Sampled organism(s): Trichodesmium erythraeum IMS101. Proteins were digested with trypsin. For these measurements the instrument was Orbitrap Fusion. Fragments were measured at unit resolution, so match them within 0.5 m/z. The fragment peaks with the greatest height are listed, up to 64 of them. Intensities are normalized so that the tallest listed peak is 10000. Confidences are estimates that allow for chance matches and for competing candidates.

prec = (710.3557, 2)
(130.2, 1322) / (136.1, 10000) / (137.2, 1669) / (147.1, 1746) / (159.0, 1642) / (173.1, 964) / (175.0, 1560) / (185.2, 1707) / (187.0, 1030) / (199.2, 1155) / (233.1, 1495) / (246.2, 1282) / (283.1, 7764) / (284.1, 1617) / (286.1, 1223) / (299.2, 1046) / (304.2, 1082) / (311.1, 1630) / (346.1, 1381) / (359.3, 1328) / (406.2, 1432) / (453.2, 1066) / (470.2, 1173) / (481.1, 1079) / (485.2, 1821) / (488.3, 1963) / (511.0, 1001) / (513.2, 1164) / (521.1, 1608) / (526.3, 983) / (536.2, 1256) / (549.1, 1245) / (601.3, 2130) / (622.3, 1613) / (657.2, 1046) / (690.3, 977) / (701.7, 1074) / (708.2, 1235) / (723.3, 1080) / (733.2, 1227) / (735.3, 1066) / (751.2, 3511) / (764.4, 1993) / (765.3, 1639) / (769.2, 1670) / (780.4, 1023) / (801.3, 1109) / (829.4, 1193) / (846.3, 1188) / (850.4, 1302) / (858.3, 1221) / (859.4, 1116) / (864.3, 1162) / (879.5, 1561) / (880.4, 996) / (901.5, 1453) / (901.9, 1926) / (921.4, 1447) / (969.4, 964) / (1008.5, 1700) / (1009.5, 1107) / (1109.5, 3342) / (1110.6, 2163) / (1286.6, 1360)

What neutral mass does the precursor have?
Multiplying (m/z − 1.00728) by 2 gives a neutral mass of 1418.697 Da.

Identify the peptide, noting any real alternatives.
- YFTEDYLEIVK [firm, 99%]

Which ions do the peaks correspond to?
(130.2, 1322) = unknown / (136.1, 10000) = unknown / (137.2, 1669) = unknown / (147.1, 1746) = y1 / (159.0, 1642) = unknown / (173.1, 964) = unknown / (175.0, 1560) = unknown / (185.2, 1707) = unknown / (187.0, 1030) = unknown / (199.2, 1155) = unknown / (233.1, 1495) = unknown / (246.2, 1282) = y2 / (283.1, 7764) = a2 / (284.1, 1617) = unknown / (286.1, 1223) = unknown / (299.2, 1046) = unknown / (304.2, 1082) = unknown / (311.1, 1630) = b2 / (346.1, 1381) = unknown / (359.3, 1328) = y3 / (406.2, 1432) = unknown / (453.2, 1066) = unknown / (470.2, 1173) = y4-H2O / (481.1, 1079) = unknown / (485.2, 1821) = unknown / (488.3, 1963) = y4 / (511.0, 1001) = unknown / (513.2, 1164) = a4 / (521.1, 1608) = unknown / (526.3, 983) = unknown / (536.2, 1256) = unknown / (549.1, 1245) = unknown / (601.3, 2130) = y5 / (622.3, 1613) = unknown / (657.2, 1046) = unknown / (690.3, 977) = unknown / (701.7, 1074) = unknown / (708.2, 1235) = unknown / (723.3, 1080) = unknown / (733.2, 1227) = unknown / (735.3, 1066) = unknown / (751.2, 3511) = unknown / (764.4, 1993) = y6 / (765.3, 1639) = unknown / (769.2, 1670) = unknown / (780.4, 1023) = unknown / (801.3, 1109) = b6-H2O / (829.4, 1193) = unknown / (846.3, 1188) = unknown / (850.4, 1302) = unknown / (858.3, 1221) = unknown / (859.4, 1116) = unknown / (864.3, 1162) = unknown / (879.5, 1561) = y7 / (880.4, 996) = y7 iso1 / (901.5, 1453) = unknown / (901.9, 1926) = unknown / (921.4, 1447) = unknown / (969.4, 964) = unknown / (1008.5, 1700) = y8 / (1009.5, 1107) = y8 iso1 / (1109.5, 3342) = y9 / (1110.6, 2163) = y9 iso1 / (1286.6, 1360) = unknown

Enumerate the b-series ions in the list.
b2.

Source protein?
Glycosyl transferase, group 1 (Tery_2168, Q113C3), residues 512 to 522.